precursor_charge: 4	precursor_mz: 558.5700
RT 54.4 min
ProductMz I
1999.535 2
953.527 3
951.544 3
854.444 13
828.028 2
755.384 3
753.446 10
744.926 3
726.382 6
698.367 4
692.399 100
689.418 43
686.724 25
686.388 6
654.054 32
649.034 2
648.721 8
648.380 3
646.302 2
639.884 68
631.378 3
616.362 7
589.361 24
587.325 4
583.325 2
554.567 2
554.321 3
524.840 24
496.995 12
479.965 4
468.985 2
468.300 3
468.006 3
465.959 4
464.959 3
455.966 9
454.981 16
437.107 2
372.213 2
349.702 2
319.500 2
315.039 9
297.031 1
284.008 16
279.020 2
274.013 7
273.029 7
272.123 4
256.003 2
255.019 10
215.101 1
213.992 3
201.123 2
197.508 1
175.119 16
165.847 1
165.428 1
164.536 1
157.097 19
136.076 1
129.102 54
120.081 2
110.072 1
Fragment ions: 175.119 y_1, 468.300 y_7²⁺, 524.840 y_8²⁺, 589.361 y_9²⁺, 639.884 y_10²⁺, 689.418 y_11²⁺, 753.446 y_12²⁺, 616.362 y_15³⁺, 654.054 y_16³⁺, 692.399 y_17³⁺, 157.097 b_2, 272.123 b_3, 726.382 b_7, 854.444 b_8, 686.388 b_18³⁺, 631.378 y_10-NH3²⁺, 744.926 y_12-NH3²⁺, 951.544 b_17-H2O²⁺, 129.102 a_2, 554.321 prec-NH3⁴⁺, 201.123 int(VT), 215.101 int(VD), 110.072 Imm-H, 554.567 prec-NH3⁴⁺ iso1
Assignment: GVDLRNAQVTELLQRLLHR [90%]
PTMs: none; Elemental formula: C96H167N33O28; Monoisotopic mass: 2230.2658 Da; Protein's organism: Homo sapiens; Order not fixed by the main ion series: G1-V2, R5-A7, L13-H18

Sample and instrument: Sample species: Homo sapiens. Digested with trypsin. These are HCD spectra.